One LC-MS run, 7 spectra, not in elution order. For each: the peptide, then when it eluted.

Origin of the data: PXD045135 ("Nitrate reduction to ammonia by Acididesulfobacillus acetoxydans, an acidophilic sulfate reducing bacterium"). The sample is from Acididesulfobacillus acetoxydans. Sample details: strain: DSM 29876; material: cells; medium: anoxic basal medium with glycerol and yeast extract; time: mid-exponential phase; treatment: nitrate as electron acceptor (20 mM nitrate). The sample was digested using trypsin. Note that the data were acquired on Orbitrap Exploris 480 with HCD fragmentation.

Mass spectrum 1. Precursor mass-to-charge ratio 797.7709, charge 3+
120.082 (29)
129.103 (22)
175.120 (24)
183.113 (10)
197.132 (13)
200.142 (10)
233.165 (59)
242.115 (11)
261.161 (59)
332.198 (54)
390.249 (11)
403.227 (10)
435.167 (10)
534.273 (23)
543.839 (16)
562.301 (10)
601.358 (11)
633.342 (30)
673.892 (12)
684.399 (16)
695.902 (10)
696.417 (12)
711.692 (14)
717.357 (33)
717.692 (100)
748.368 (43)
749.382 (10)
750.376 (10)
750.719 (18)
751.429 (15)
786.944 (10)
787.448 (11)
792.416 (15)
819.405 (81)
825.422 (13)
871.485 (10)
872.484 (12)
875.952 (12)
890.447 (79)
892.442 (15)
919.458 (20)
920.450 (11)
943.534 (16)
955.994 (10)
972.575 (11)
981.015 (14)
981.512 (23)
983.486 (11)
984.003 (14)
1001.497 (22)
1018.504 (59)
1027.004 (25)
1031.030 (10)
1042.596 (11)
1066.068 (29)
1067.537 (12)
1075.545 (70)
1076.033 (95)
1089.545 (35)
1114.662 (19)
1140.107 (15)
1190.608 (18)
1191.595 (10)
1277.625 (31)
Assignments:
* 175.120 = y1 +R
* 403.227 = y3 +LD
* 534.273 = y4 +M
* 633.342 = y5 +V
* 748.368 = y6 +D
* 819.405 = y7 +A
* 890.447 = y8 +A
* 1018.504 = y9 +Q
* 1089.545 = y10 +A
* 1277.625 = y12 +ST
* 981.015 = y18^2+
* 1066.068 = y20^2+ +AV
* 261.161 = b2 +IF
* 332.198 = b3 +A
* 1114.662 = b10
* 601.358 = b11^2+ +S
* 751.429 = b14^2+ +TAQ
* 786.944 = b15^2+ +A
* 233.165 = a2
* 200.142 = int(AK)
* 120.082 = F immonium
* 787.448 = b15^2+ isotope
* 981.512 = y18^2+ isotope
Best match: IFAVAKKENISTAQAADVMLDR
Reliability: near certain
Eluted at 24.7 min

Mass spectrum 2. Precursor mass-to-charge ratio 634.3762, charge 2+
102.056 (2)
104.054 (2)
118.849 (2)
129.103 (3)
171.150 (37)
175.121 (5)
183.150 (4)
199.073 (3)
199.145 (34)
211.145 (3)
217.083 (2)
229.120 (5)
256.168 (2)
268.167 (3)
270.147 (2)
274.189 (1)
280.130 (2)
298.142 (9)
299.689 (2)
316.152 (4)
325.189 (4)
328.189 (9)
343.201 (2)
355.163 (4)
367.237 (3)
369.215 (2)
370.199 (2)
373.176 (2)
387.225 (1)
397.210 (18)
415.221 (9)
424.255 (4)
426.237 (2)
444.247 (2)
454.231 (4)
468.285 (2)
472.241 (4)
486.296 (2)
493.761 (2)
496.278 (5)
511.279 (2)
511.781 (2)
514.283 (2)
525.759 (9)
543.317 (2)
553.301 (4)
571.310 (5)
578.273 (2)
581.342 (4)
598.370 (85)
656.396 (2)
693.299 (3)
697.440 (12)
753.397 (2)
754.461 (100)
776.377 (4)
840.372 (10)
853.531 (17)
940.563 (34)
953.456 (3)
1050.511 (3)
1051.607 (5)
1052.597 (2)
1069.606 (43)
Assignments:
* 175.121 = y1 +R
* 274.189 = y2 +V
* 598.370 = y5 +PVQ
* 697.440 = y6 +V
* 754.461 = y7 +G
* 853.531 = y8 +V
* 940.563 = y9 +S
* 1069.606 = y10 +E
* 199.145 = b2 +VV
* 328.189 = b3 +E
* 415.221 = b4 +S
* 571.310 = b6 +VG
* 581.342 = y5-NH3
* 397.210 = b4-H2O
* 496.278 = b5-H2O
* 553.301 = b6-H2O
* 171.150 = a2
* 387.225 = a4
* 543.317 = a6
* 199.073 = int(ES-H2O)
* 217.083 = int(ES)
* 229.120 = int(VE)
* 256.168 = int(VGV)
* 298.142 = int(VES-H2O)
* 316.152 = int(VES)
* 325.189 = int(PVQ)
* 343.201 = int(SVGV)
* 373.176 = int(ESVG)
* 424.255 = int(VPVQ)
* 102.056 = E immonium
Best match: VVESVGVPVQVR
Reliability: near certain
Likely interfering peptide: MSPLFDQM(ox)QR/2 at m/z 634.80, with y4 578.273, y5 693.299, y6 840.372, y7 953.456, y8 1050.511
Eluted at 20.0 min

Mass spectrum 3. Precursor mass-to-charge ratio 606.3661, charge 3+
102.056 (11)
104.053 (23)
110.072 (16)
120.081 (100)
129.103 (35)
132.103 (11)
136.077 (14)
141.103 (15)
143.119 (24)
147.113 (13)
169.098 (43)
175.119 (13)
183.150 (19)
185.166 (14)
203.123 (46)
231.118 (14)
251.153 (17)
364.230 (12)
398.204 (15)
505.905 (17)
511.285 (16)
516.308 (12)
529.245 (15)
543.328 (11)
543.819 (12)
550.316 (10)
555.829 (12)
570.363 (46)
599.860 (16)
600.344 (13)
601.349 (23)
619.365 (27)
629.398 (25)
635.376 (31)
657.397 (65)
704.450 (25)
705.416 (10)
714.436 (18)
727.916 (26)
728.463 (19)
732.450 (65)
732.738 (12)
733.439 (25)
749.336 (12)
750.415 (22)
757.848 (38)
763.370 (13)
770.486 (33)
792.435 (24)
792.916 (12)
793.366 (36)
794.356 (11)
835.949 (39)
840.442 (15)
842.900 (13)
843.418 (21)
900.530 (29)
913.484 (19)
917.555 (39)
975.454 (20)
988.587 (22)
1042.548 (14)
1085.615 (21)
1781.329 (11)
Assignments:
* 147.113 = y1 +K
* 570.363 = y5
* 657.397 = y6 +S
* 770.486 = y7 +L
* 917.555 = y8 +F
* 988.587 = y9 +A
* 1085.615 = y10 +P
* 543.328 = y10^2+
* 599.860 = y11^2+ +L
* 251.153 = b2 +IH
* 364.230 = b3 +L
* 619.365 = b6 +GPT
* 732.450 = b7 +L
* 900.530 = b9 +PA
* 129.103 = y1-H2O
* 601.349 = b6-H2O
* 714.436 = b7-H2O
* 704.450 = a7
* 398.204 = int(SPNV)
* 110.072 = H immonium
* 120.081 = F immonium
Best match: IHLGPTLPAFLSPNVLK
Reliability: near certain
Eluted at 36.8 min

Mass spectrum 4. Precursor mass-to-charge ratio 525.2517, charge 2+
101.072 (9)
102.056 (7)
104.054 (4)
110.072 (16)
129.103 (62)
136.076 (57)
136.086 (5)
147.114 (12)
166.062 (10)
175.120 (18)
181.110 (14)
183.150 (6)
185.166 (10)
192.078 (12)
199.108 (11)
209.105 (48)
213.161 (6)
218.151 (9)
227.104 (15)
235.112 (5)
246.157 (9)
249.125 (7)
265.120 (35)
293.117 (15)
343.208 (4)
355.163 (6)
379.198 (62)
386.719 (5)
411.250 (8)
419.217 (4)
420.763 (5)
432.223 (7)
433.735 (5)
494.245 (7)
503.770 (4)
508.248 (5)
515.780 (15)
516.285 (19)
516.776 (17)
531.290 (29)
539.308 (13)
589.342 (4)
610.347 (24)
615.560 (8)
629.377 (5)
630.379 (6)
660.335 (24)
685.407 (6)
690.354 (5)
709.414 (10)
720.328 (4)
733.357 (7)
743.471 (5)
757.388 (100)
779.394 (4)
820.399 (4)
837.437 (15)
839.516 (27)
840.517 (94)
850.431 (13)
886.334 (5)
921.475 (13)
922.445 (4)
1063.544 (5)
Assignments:
* 175.120 = y1 +R
* 432.223 = y3 +QE
* 531.290 = y4 +V
* 660.335 = y5 +E
* 757.388 = y6 +P
* 379.198 = y6^2+
* 293.117 = b2 +YE
* 265.120 = a2
* 101.072 = Q immonium
* 102.056 = E immonium
* 136.076 = Y immonium
Best match: YEPEVQER
Reliability: near certain
Likely interfering peptide: KAAFDAEVAK/2 at m/z 525.29, with y1 147.114, y2 218.151, b7 733.357, y7 779.394, y8 850.431, y9 921.475
Eluted at 9.2 min

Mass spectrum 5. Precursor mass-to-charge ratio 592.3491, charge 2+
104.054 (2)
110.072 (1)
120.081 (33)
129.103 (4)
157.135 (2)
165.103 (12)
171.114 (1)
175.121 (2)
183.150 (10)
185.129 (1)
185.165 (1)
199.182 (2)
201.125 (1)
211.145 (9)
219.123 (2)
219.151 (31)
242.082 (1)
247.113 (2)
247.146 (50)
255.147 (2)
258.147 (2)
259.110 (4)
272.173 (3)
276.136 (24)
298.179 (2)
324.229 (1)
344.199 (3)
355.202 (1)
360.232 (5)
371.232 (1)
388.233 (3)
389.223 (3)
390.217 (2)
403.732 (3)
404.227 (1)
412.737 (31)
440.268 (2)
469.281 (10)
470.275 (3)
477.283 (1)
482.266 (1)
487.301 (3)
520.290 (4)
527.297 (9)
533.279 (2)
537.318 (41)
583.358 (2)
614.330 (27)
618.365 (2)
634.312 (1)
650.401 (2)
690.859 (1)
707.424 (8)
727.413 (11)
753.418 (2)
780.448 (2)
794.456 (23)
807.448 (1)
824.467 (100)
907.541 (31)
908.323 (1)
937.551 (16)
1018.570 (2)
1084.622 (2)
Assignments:
* 175.121 = y1 +R
* 272.173 = y2 +P
* 470.275 = y4 +PT
* 527.297 = y5 +G
* 614.330 = y6 +S
* 727.413 = y7 +L
* 824.467 = y8 +P
* 412.737 = y8^2+
* 937.551 = y9 +L
* 469.281 = y9^2+
* 1084.622 = y10 +F
* 247.146 = b2 +VF
* 360.232 = b3 +L
* 255.147 = y2-NH3
* 355.202 = y7-H2O^2+
* 807.448 = y8-NH3
* 403.732 = y8-H2O^2+
* 404.227 = y8-NH3^2+
* 219.151 = a2
* 183.150 = int(LP-CO)
* 201.125 = int(LS)
* 211.145 = int(LP)
* 258.147 = int(LSG)
* 298.179 = int(PLS)
* 324.229 = int(LPL)
* 120.081 = F immonium
Best match: VFLPLSGPTPR
Reliability: near certain
Likely interfering peptide: FQLSGIPPAPR/2 at m/z 591.84, with b2 276.136, b3 389.223, b5 533.279, y5 537.318, y6 650.401, y7 707.424, y8 794.456, y9 907.541
Eluted at 27.4 min

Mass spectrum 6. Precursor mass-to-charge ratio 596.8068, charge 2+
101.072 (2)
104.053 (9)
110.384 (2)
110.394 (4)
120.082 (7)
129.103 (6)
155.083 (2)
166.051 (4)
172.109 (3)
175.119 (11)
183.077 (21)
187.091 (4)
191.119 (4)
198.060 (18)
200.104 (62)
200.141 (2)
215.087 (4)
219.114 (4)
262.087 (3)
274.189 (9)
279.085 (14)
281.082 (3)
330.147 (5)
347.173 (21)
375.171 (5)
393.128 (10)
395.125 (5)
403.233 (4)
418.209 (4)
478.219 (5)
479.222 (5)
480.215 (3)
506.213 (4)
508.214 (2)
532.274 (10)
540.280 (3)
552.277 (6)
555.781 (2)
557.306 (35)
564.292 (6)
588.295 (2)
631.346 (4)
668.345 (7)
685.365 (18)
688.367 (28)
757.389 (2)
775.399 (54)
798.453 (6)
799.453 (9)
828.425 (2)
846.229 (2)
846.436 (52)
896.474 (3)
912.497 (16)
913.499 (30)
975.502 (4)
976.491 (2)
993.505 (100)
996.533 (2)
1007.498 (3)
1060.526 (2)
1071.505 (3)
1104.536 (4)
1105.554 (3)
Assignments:
* 175.119 = y1 +R
* 274.189 = y2 +V
* 403.233 = y3 +E
* 532.274 = y4 +E
* 631.346 = y5 +V
* 688.367 = y6 +G
* 775.399 = y7 +S
* 846.436 = y8 +A
* 993.505 = y9 +F
* 200.104 = b2 +AQ
* 347.173 = b3 +F
* 418.209 = b4 +A
* 757.389 = y7-H2O
* 828.425 = y8-H2O
* 975.502 = y9-H2O
* 1104.536 = y10-NH3
* 552.277 = y10-H2O^2+
* 183.077 = b2-NH3
* 330.147 = b3-NH3
* 172.109 = a2
* 588.295 = parent-NH3^2+
* 191.119 = int(FA-CO)
* 219.114 = int(FA)
* 101.072 = Q immonium
* 120.082 = F immonium
Best match: AQFASGVEEVR
Reliability: near certain
Eluted at 15.9 min

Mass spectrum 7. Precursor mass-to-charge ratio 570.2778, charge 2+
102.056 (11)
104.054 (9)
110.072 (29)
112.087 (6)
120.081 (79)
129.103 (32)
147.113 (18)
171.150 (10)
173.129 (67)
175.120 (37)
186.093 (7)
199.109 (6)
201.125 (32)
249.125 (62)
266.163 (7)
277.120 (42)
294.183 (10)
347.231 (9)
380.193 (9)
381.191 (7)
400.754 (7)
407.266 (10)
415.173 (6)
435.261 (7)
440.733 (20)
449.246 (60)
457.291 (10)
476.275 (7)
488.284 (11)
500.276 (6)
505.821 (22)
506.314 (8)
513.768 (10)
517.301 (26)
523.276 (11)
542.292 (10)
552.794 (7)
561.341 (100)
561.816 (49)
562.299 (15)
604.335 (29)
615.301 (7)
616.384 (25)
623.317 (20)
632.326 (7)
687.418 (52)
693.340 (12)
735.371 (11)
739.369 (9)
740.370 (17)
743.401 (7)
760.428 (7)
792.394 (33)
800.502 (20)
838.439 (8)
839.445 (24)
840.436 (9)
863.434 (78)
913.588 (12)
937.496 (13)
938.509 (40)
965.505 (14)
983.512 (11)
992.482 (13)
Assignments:
* 147.113 = y1 +K
* 347.231 = y3 +SI
* 476.275 = y4 +E
* 604.335 = y6 +GA
* 735.371 = y7 +M
* 792.394 = y8 +G
* 863.434 = y9 +A
* 992.482 = y10 +E
* 277.120 = b2 +FE
* 129.103 = y1-H2O
* 249.125 = a2
* 102.056 = E immonium
* 104.054 = M immonium
* 120.081 = F immonium
Best match: FEAGMGAESIK
Reliability: near certain
Likely interfering peptide: EPLLAKEALR/2 at m/z 570.35, with y1 175.120, y4 488.284, y5 616.384, y6 687.418, y7 800.502, y8 913.588
Eluted at 16.9 min